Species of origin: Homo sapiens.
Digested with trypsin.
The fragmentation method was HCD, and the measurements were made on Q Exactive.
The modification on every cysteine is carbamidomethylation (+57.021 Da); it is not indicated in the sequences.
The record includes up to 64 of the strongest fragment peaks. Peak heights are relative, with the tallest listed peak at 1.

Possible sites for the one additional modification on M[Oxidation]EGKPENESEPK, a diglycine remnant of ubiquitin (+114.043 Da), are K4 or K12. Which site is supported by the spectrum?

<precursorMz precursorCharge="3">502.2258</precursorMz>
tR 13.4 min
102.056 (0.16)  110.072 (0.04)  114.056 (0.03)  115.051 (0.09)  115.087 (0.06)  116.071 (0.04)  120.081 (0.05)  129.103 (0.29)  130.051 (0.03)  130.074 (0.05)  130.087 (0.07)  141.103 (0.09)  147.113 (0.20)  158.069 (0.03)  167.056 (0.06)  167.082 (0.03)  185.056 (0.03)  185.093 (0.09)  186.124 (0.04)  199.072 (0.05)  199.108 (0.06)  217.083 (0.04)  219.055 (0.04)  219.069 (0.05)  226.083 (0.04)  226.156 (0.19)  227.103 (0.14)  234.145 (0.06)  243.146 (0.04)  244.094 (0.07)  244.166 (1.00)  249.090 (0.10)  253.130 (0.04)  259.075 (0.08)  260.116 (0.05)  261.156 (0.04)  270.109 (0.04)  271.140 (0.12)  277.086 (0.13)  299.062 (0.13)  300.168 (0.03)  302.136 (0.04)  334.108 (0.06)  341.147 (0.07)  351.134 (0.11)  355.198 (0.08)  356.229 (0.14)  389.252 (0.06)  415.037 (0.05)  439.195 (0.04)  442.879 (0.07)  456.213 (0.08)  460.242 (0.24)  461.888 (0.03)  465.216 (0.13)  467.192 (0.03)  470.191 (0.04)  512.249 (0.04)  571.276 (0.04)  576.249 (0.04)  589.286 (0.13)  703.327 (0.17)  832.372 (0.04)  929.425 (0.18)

ion(s): y1 at 147.113, y2 at 244.166 and y4 at 460.242 | fits: K4 | does not fit: K12. The modification is on K4: M[Oxidation]EGK[GG]PENESEPK.

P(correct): 99%
Ion assignments: Imm-E = 102.056, y1-H2O = 129.103, y1-NH3 = 130.087, y1 = 147.113, ES-H2O internal = 199.072, PE-CO internal = 199.108, ES internal = 217.083, EN-H2O internal = 226.083, y2-H2O = 226.156, PE internal = 227.103, EN internal = 244.094, y2 = 244.166, a2 = 249.090, b2-H2O = 259.075, b3-CH4SO = 270.109, b2 = 277.086, GK[GG] internal = 300.168, b3 = 334.108, PEN internal = 341.147, y3-H2O = 355.198, y8-H2O++ = 456.213, y4 = 460.242, y8++ = 465.216, PENE internal = 470.191, b4-CH4SO = 512.249, y5-H2O = 571.276, b4 = 576.249, y5 = 589.286, y6 = 703.327, y7 = 832.372, y8 = 929.425